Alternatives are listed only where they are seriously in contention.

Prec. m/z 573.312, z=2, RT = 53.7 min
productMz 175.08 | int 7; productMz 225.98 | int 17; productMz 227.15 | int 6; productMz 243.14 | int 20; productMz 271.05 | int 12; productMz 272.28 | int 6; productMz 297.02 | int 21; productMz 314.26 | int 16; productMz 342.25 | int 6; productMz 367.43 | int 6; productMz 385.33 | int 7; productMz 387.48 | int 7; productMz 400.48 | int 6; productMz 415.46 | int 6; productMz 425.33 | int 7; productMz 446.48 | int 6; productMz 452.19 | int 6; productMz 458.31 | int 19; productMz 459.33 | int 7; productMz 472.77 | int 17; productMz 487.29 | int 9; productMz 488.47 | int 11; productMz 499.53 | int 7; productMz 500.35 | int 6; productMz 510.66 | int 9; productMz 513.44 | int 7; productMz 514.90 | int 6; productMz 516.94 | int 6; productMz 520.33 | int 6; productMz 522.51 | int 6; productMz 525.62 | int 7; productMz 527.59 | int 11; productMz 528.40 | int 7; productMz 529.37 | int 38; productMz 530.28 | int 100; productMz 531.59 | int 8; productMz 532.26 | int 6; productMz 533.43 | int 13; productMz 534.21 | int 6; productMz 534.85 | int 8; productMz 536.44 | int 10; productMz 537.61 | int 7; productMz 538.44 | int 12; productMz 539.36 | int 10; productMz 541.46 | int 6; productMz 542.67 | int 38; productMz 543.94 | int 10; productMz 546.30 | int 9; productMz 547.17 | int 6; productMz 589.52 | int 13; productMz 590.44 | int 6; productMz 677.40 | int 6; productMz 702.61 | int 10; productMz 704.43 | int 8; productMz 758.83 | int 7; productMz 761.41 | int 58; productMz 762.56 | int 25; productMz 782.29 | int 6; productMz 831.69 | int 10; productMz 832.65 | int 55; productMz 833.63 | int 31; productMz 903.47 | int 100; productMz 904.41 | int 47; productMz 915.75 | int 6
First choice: AK(carb)AAGEESVLK (confidence 85%)
Mods: carbamylation on K2
Chemical formula: C48H84N14O18
Calculated monoisotopic mass: 1144.6088 Da
Matched intensity: 41%
Measured neutral mass: 1144.609 Da
Order taken from the database: A1-K2, E6-K11
Fragment assignments: 704.43 [y6] | 761.41 [y7] | 832.65 [y8] | 903.47 [y9] | 243.14 [b2] | 314.26 [b3] | 342.25 [y3-NH3] | 225.98 [b2-NH3] | 297.02 [b3-NH3] | 762.56 [y7+i] | 833.63 [y8+i] | 904.41 [y9+i]

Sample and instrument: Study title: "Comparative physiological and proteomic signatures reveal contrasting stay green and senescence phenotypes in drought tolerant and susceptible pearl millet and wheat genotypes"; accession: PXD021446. Species listed for the study: Triticum aestivum and [Pennisetum] glaucum subsp. monodii. Digestion was done with trypsin. Fragmentation: CID; instrument: LTQ Orbitrap Elite. Expect fragment mass errors of up to 0.5 m/z.